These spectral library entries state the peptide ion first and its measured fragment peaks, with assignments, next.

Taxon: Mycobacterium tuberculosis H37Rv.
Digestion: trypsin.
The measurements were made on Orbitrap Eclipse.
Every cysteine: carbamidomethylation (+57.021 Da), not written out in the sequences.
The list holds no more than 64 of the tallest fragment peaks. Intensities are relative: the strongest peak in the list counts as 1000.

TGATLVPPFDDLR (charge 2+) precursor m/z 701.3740
m/z 110.0709: 72
m/z 120.0806: 216 "Imm-F"
m/z 127.0862: 45
m/z 129.1019: 108
m/z 136.0755: 134
m/z 143.1179: 47
m/z 155.0814: 78 "internal AT-H2O"
m/z 157.1334: 60
m/z 159.0759: 91 "b2"
m/z 159.0918: 45
m/z 169.1333: 45 "internal VP-CO"
m/z 173.0915: 58 "internal AT"
m/z 173.1283: 44
m/z 175.1188: 389 "y1"
m/z 181.6615: 59
m/z 183.1490: 114
m/z 185.0918: 80
m/z 187.1443: 68 "internal TL-CO"
m/z 197.1282: 47 "internal VP"
m/z 201.1229: 46
m/z 211.1439: 45
m/z 212.1031: 66 "b3-H2O"
m/z 215.1390: 147 "internal TL"
m/z 226.1179: 50
m/z 228.1348: 45
m/z 230.1135: 119 "b3"
m/z 243.1340: 275
m/z 253.1009: 49
m/z 268.1660: 54
m/z 284.1245: 60
m/z 288.2034: 297 "y2"
m/z 313.1513: 157 "b4-H2O"
m/z 314.1708: 292
m/z 330.1909: 107
m/z 331.1625: 66 "b4"
m/z 366.1855: 62
m/z 370.1732: 73
m/z 385.2487: 49
m/z 387.1991: 579
m/z 398.2406: 50
m/z 400.2285: 63
m/z 403.2300: 78 "y3"
m/z 416.2530: 47 "a5"
m/z 426.2356: 182 "b5-H2O"
m/z 430.2227: 71 "y7++"
m/z 434.2233: 54
m/z 444.2451: 104 "b5"
m/z 525.3008: 70 "b6-H2O"
m/z 680.3888: 45
m/z 683.3711: 50
m/z 684.3328: 54
m/z 689.3878: 56
m/z 709.3419: 68
m/z 762.3787: 70 "y6"
m/z 780.3860: 116
m/z 800.4334: 61
m/z 806.4138: 46
m/z 807.4193: 57
m/z 841.4183: 90 "y7-H2O"
m/z 859.4310: 1000 "y7"
m/z 958.5007: 185 "y8"
m/z 990.5176: 706
m/z 1071.5795: 48 "y9"
m/z 1160.6188: 69
Reliability: 99%

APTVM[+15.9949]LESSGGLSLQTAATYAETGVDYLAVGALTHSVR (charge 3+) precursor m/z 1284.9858
m/z 136.0760: 149 "Imm-Y"
m/z 173.0916: 115 "internal TA"
m/z 173.1288: 92 "internal TV-CO"
m/z 175.1196: 220 "y1"
m/z 181.6599: 490
m/z 201.0876: 110 "internal AE"
m/z 201.1236: 91 "internal TV"
m/z 212.1034: 141 "internal QT-H2O"
m/z 230.1143: 94 "internal QT"
m/z 237.1235: 120
m/z 242.1496: 136 "a3"
m/z 252.1352: 187 "b3-H2O"
m/z 270.1457: 202 "b3"
m/z 280.1652: 104
m/z 318.1461: 116
m/z 325.1889: 99
m/z 327.1668: 114
m/z 329.1842: 133 "internal SLQ"
m/z 351.2075: 111 "b4-H2O"
m/z 361.2207: 192 "y3"
m/z 369.2155: 157 "b4"
m/z 373.1727: 98 "internal TGVD"
m/z 390.1718: 168 "internal M[+15.9949]LE"
m/z 445.2142: 141 "internal PTVM[+15.9949]"
m/z 481.2528: 109 "y4-NH3"
m/z 498.2774: 225 "y4"
m/z 516.2504: 186 "b5"
m/z 599.3318: 355 "y5"
m/z 601.3421: 115 "a6"
m/z 615.3030: 112
m/z 623.8049: 141
m/z 629.3375: 161 "b6"
m/z 671.3334: 103
m/z 687.3385: 146 "internal PTVM[+15.9949]LE"
m/z 696.4022: 99
m/z 712.4091: 210 "y6"
m/z 758.3812: 231 "b7"
m/z 781.4056: 92 "b8-CH4SO"
m/z 784.4550: 119
m/z 785.8947: 236
m/z 793.4611: 325
m/z 794.9042: 103
m/z 795.4047: 167
m/z 795.8952: 95
m/z 840.4705: 1000 "y8"
m/z 845.4048: 137 "b8"
m/z 907.4846: 122
m/z 908.4670: 124
m/z 939.5396: 498 "y9"
m/z 1010.5743: 683 "y10"
m/z 1012.5693: 146
m/z 1028.4833: 93 "b11-H2O"
m/z 1029.4728: 112
m/z 1046.4780: 209 "b11"
m/z 1123.6550: 390 "y11"
m/z 1159.5609: 240 "b12"
m/z 1228.6008: 246 "b13-H2O"
m/z 1246.5911: 164 "b13"
m/z 1265.6866: 99
m/z 1286.7267: 504 "y12"
m/z 1401.7476: 302 "y13"
m/z 1402.7554: 338 "y13 iso1"
m/z 1558.8485: 217
m/z 1659.9156: 133
Reliability: 98%

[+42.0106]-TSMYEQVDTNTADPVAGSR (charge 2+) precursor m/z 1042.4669
m/z 119.0852: 23
m/z 136.0755: 43 "Imm-Y"
m/z 175.1186: 51 "y1"
m/z 181.6529: 27
m/z 181.6714: 22
m/z 191.0858: 28 "internal SM-CO"
m/z 195.0762: 20
m/z 213.0866: 115 "b2-H2O"
m/z 219.0791: 16 "internal SM"
m/z 231.0975: 25 "b2"
m/z 240.0980: 41 "internal EQ-H2O"
m/z 258.1086: 16 "internal EQ"
m/z 262.1514: 22 "y2"
m/z 267.1158: 18 "internal MY-CO"
m/z 268.1246: 16
m/z 286.1396: 28
m/z 293.1137: 114 "internal YE"
m/z 295.1101: 18 "internal MY"
m/z 301.1599: 13 "y3-H2O"
m/z 316.1329: 35
m/z 319.1728: 145 "y3"
m/z 326.1192: 17
m/z 330.1910: 38
m/z 334.1429: 89 "a3"
m/z 344.1276: 192 "b3-H2O"
m/z 362.1385: 361 "b3"
m/z 373.1846: 17 "y4-NH3"
m/z 382.1415: 18 "internal SMY"
m/z 390.2098: 175 "y4"
m/z 403.1554: 18
m/z 421.1727: 93 "internal YEQ"
m/z 424.1556: 29 "internal MYE"
m/z 427.1788: 14
m/z 497.2102: 29 "a4"
m/z 511.1870: 16 "internal SMYE"
m/z 525.2021: 268 "b4"
m/z 531.2347: 16
m/z 568.3203: 27 "y6-H2O"
m/z 569.3084: 24 "y6-NH3"
m/z 586.3319: 1000 "y6"
m/z 654.2452: 125 "b5"
m/z 656.2432: 15
m/z 679.3317: 14
m/z 701.3576: 116 "y7"
m/z 772.3945: 80 "y8"
m/z 773.4074: 26
m/z 782.3059: 33 "b6"
m/z 817.3714: 15
m/z 873.4447: 106 "y9"
m/z 881.3737: 64 "b7"
m/z 970.4781: 23
m/z 987.4881: 108 "y10"
m/z 1071.5190: 29
m/z 1088.5341: 166 "y11"
m/z 1185.5535: 45 "y12-H2O"
m/z 1186.5383: 66 "y12-NH3"
m/z 1203.5599: 371 "y12"
m/z 1285.6156: 25
m/z 1302.6267: 142 "y13"
m/z 1413.6719: 25 "y14-NH3"
m/z 1430.6780: 40 "y14"
m/z 1431.6940: 41
m/z 1559.7035: 22
m/z 1560.7313: 20
Reliability: 99%

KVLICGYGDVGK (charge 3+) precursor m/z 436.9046
m/z 110.0706: 22
m/z 116.0161: 14
m/z 119.0491: 11
m/z 120.0805: 114
m/z 129.1017: 68 "y1-H2O"
m/z 129.1126: 12
m/z 130.0859: 21 "y1-NH3"
m/z 133.0425: 39 "Imm-C(cam)"
m/z 136.0753: 117 "Imm-Y"
m/z 143.1177: 15
m/z 147.1124: 36 "y1"
m/z 155.0813: 12
m/z 158.0925: 13
m/z 171.1489: 14
m/z 173.0920: 27
m/z 173.1281: 18
m/z 175.1187: 57
m/z 181.6561: 16
m/z 186.1238: 13 "y2-H2O"
m/z 187.1081: 14 "y2-NH3"
m/z 193.0966: 27
m/z 197.1639: 27
m/z 199.1794: 12
m/z 201.0863: 15
m/z 201.1243: 15
m/z 203.1020: 22
m/z 204.1340: 84 "y2"
m/z 231.0979: 22
m/z 249.1236: 30
m/z 300.1572: 24
m/z 303.2033: 58 "y3"
m/z 323.2452: 17 "b3-H2O"
m/z 336.1171: 13 "internal YGD"
m/z 341.2552: 49 "b3"
m/z 363.2126: 32
m/z 364.1971: 344
m/z 364.2503: 12
m/z 381.2238: 1000
m/z 393.1435: 12 "internal GYGD"
m/z 395.2147: 16
m/z 418.2344: 11 "y4"
m/z 426.3456: 19 "a4"
m/z 444.2220: 11
m/z 454.3411: 37 "b4"
m/z 464.2119: 11
m/z 471.3652: 19
m/z 475.2517: 81 "y5"
m/z 492.2112: 11
m/z 503.2934: 15
m/z 505.2786: 10
m/z 505.7775: 19
m/z 510.2432: 13
m/z 559.3436: 12
m/z 614.4003: 23
m/z 616.3853: 11
m/z 623.3295: 12
m/z 624.3333: 18
m/z 638.3163: 21 "y6"
m/z 671.3905: 14 "b6"
m/z 672.4236: 23
m/z 675.3878: 14
m/z 695.3366: 50 "y7"
m/z 736.4136: 13
m/z 745.4359: 14
Reliability: 99%

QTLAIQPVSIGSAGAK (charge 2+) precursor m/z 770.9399
m/z 129.1018: 55 "y1-H2O"
m/z 133.0647: 46
m/z 157.1335: 46 "internal LA-CO"
m/z 175.1190: 94
m/z 181.6638: 74
m/z 184.1081: 44
m/z 185.0922: 95
m/z 185.1281: 45 "internal LA"
m/z 185.1650: 46
m/z 197.1276: 67 "internal PV"
m/z 201.1232: 45 "y2-NH3"
m/z 202.1192: 50 "a2"
m/z 212.1030: 163 "b2-H2O"
m/z 215.1394: 52 "internal TL"
m/z 230.1138: 180 "b2"
m/z 242.1501: 89 "internal IQ"
m/z 274.1874: 59
m/z 275.1716: 44 "y3"
m/z 280.1660: 117
m/z 284.1608: 142 "internal PVS"
m/z 286.1766: 79 "internal TLA"
m/z 307.1772: 44
m/z 308.1613: 198
m/z 325.1880: 182 "b3-H2O"
m/z 326.1724: 144 "b3-NH3"
m/z 327.1300: 42
m/z 330.1935: 54
m/z 343.1989: 115 "b3"
m/z 346.2068: 46 "y4"
m/z 369.2140: 65
m/z 396.2258: 224 "b4-H2O"
m/z 397.2097: 267 "b4-NH3"
m/z 414.2357: 200 "b4"
m/z 433.2424: 71 "y5"
m/z 490.2635: 321 "y6"
m/z 498.7793: 51 "y11-H2O++"
m/z 509.3105: 79 "b5-H2O"
m/z 510.3003: 45 "b5-NH3"
m/z 569.2340: 59
m/z 603.3487: 112 "y7"
m/z 637.3677: 88 "b6-H2O"
m/z 688.3641: 264
m/z 690.3795: 249 "y8"
m/z 722.3886: 49
m/z 727.4455: 55
m/z 743.3266: 63
m/z 761.9398: 60 "p-H2O++"
m/z 787.4331: 143
m/z 789.4442: 65 "y9"
m/z 858.4675: 45
m/z 868.4861: 46 "y10-H2O"
m/z 886.5007: 1000 "y10"
m/z 957.4817: 84
m/z 996.5527: 86 "y11-H2O"
m/z 997.5371: 367 "y11-NH3"
m/z 1014.5523: 226 "y11"
m/z 1029.5269: 52
m/z 1045.5121: 70
m/z 1127.6418: 198 "y12"
m/z 1144.5819: 63
m/z 1198.6726: 185 "y13"
m/z 1258.6072: 41
m/z 1311.7611: 86 "y14"
m/z 1355.6620: 47
Reliability: 99%

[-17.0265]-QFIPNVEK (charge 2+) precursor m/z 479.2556
m/z 120.0808: 89 "Imm-F"
m/z 129.1020: 208 "y1-H2O"
m/z 136.0756: 179
m/z 141.1024: 71
m/z 147.1129: 81 "y1"
m/z 157.1332: 134
m/z 167.1177: 100
m/z 169.0972: 55
m/z 171.1129: 53
m/z 173.1285: 161
m/z 175.1185: 203
m/z 177.0915: 59
m/z 181.6587: 97
m/z 186.1236: 199
m/z 199.1801: 147
m/z 212.1029: 226
m/z 215.0731: 146
m/z 216.1336: 65
m/z 226.1185: 114
m/z 228.1340: 62
m/z 230.0812: 56
m/z 231.1134: 101 "a2"
m/z 233.0830: 140
m/z 257.0825: 67
m/z 258.1447: 62 "y2-H2O"
m/z 267.1042: 67
m/z 273.0789: 70
m/z 276.1573: 54 "y2"
m/z 293.6644: 171 "y5++"
m/z 299.1076: 275
m/z 301.1037: 59
m/z 311.1716: 167 "internal PNV"
m/z 319.1109: 407
m/z 319.1769: 350
m/z 326.1925: 66
m/z 330.1908: 184
m/z 337.1161: 59
m/z 337.1873: 56
m/z 375.2262: 72 "y3"
m/z 400.2240: 61
m/z 401.2291: 76
m/z 432.2582: 166
m/z 440.2140: 148 "internal PNVE"
m/z 461.3134: 85
m/z 489.2689: 141 "y4"
m/z 515.3328: 122
m/z 521.2687: 128
m/z 547.2879: 65
m/z 573.3130: 75
m/z 586.3208: 1000 "y5"
m/z 618.3243: 94
m/z 630.2894: 88
m/z 634.3546: 160
m/z 648.3187: 116
m/z 729.2826: 54
m/z 730.2921: 201
m/z 745.3199: 232
m/z 758.3923: 60
m/z 772.3992: 83
m/z 773.4152: 62
m/z 774.4069: 66
m/z 828.4507: 63
m/z 844.3756: 62
m/z 854.3752: 56
Reliability: 99%